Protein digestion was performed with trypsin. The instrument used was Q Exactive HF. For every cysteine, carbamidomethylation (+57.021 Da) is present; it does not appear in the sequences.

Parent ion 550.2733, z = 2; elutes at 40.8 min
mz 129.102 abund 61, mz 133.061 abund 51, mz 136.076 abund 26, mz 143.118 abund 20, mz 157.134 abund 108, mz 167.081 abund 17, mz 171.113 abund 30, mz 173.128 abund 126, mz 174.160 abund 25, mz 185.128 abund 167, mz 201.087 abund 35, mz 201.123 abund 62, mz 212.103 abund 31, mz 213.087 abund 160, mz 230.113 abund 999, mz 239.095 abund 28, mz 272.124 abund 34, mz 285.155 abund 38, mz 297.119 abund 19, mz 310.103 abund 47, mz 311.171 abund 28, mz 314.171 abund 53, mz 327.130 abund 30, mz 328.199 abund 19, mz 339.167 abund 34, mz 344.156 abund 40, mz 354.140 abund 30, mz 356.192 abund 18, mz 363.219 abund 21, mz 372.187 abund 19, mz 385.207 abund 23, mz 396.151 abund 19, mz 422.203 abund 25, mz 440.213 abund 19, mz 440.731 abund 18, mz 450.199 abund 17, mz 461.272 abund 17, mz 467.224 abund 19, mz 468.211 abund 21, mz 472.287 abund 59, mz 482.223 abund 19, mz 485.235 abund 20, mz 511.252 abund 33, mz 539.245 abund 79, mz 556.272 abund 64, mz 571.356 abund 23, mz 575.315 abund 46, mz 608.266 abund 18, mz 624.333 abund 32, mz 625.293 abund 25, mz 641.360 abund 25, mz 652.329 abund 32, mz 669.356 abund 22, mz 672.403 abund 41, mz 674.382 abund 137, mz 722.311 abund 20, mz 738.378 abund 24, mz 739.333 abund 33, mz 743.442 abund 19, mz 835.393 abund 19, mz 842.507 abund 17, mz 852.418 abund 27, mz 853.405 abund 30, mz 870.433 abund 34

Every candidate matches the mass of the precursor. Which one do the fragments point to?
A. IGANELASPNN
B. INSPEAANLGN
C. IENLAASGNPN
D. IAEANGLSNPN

D - IAEANGLSNPN. The b and y ion matches total 6 for A, 1 for B, 4 for C and 9 for D.

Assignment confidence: secure, 99%
Assignments: y1 = 133.06, int(GL-CO) = 143.12, a2 = 157.13, int(GL) = 171.11, int(LS-CO) = 173.13, b2 = 185.13, int(AE) = 201.09, int(LS) = 201.12, y2-H2O = 212.10, y2-NH3 = 213.09, y2 = 230.11, int(AEA) = 272.12, int(NGL) = 285.16, b3 = 314.17, y3-NH3 = 327.13, y3 = 344.16, int(ANGL) = 356.19, int(NGLS) = 372.19, b4 = 385.21, b5-NH3 = 482.22, b6-NH3 = 539.25, b6 = 556.27, a7 = 641.36, b7-NH3 = 652.33, b7 = 669.36, b8-H2O = 738.38, b9-H2O = 852.42, b9-NH3 = 853.41, b9 = 870.43